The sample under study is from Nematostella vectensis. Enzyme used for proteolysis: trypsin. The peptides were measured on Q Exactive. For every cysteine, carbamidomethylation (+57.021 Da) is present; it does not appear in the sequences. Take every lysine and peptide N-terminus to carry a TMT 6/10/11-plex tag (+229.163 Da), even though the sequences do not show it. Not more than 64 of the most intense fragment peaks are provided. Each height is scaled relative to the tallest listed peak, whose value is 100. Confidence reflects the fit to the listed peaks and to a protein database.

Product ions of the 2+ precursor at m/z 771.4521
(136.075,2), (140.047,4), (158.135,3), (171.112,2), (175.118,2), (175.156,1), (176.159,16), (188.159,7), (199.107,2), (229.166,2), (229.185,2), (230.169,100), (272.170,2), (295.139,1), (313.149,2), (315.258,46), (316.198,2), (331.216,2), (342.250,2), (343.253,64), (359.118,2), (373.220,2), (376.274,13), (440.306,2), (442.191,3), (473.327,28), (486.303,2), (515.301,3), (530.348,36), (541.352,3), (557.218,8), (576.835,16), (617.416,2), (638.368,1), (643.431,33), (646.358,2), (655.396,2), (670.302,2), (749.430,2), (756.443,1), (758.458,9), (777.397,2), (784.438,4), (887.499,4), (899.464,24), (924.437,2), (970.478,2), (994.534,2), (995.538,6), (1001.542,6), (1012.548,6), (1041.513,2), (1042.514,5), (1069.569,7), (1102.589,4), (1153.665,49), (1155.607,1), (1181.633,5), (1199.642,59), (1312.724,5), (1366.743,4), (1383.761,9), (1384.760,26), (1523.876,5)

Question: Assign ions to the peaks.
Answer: 171.11 is int LG, 199.11 is int PT, 230.17 is whole tag, 295.14 is int PTN-H2O, 313.15 is int PTN, 315.26 is a1+, 343.25 is b1+, 359.12 is int NED, 376.27 is y1+, 440.31 is b2+, 442.19 is int PTNE, 473.33 is y2+, 530.35 is y3+, 541.35 is b3+, 557.22 is int PTNED, 638.37 is b4-NH3+, 643.43 is y4+, 655.40 is b4+, 670.30 is int PTNEDL, 756.44 is a5+, 758.46 is y5+, 784.44 is b5+, 887.50 is y6+, 899.46 is b6+, 994.53 is b7-H2O+, 1001.54 is y7+, 1012.55 is b7+, 1069.57 is b8+, 1102.59 is y8+, 1181.63 is y9-H2O+, 1199.64 is y9+

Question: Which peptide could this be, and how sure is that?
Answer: {"LPTNEDLGPK": "99%"}

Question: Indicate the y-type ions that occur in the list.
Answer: y1, y2, y3, y4, y5, y6, y7, y8 and y9.

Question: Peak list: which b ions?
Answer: b1, b2, b3, b4, b5, b6, b7 and b8.